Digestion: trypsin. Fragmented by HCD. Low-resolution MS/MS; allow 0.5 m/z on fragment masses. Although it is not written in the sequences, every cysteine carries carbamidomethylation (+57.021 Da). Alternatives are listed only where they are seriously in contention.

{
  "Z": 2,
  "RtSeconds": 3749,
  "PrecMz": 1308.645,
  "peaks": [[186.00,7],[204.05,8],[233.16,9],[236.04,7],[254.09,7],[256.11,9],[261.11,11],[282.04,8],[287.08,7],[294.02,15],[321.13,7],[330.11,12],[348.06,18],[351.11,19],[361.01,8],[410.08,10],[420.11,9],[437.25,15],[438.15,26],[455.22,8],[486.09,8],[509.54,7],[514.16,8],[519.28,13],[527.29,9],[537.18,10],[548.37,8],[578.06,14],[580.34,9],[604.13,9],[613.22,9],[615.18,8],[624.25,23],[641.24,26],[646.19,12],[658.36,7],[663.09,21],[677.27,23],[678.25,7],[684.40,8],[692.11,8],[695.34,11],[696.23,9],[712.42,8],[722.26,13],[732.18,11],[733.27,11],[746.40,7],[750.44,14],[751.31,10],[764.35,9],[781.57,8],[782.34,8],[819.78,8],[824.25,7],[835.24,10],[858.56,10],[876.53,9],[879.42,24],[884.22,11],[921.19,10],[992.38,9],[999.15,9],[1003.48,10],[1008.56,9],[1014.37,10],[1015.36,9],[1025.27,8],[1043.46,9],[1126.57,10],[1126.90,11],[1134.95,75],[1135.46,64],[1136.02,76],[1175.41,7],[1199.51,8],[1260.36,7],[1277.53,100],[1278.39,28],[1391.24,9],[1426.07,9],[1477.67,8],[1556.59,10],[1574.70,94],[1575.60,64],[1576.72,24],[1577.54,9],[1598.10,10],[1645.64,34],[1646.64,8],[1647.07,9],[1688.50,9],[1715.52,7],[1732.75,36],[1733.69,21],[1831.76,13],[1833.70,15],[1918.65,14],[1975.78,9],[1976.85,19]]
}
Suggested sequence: YPSPPVGSVSAPSLPTAEESPEYVR (confidence 99%)
Chemical formula: C117H178N28O40; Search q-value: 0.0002; Stretches of unproven order: Y1-P2, P4-V6, G7-S8, S13-L14, P15-E18, S20-E22, Y23-R25
Ions assigned: 437.25 -> y(3), 750.44 -> y(6), 879.42 -> y(7), 1277.53 -> y(11), 1477.67 -> y(13), 1574.70 -> y(14), 1645.64 -> y(15), 1732.75 -> y(16), 1831.76 -> y(17), 1975.78 -> y(19), 1134.95 -> y(22)^2+, 261.11 -> b(2), 348.06 -> b(3), 641.24 -> b(6), 256.11 -> y(2)-H2O, 420.11 -> y(3)-NH3, 1260.36 -> y(11)-NH3, 330.11 -> b(3)-H2O, 233.16 -> a(2), 514.16 -> a(5), 613.22 -> a(6), 1014.37 -> a(11), 1278.39 -> y(11) M+1, 1575.60 -> y(14) M+1, 1646.64 -> y(15) M+1, 1733.69 -> y(16) M+1